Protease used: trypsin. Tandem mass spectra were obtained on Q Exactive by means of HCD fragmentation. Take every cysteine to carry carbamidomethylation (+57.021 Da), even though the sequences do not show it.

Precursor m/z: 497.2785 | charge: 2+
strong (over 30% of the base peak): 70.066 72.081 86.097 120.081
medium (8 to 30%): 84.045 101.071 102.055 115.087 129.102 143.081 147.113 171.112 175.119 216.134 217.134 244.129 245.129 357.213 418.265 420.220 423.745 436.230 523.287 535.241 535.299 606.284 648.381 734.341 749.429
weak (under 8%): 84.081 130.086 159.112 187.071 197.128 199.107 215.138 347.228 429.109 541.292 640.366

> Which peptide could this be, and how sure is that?
FPTLVFGGR
Chance of being right: 0.99

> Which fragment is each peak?
mz,ion
86.097,imm L/I
72.081,imm V
120.081,imm F
70.066,imm P
749.429,y7
423.745,y8++
436.230,y4
648.381,y6
535.299,y5
175.119,y1
217.134,a2
245.129,b2
171.112,int. PT-CO
197.128,int. TL-H2O
199.107,int. PT
215.138,int. TL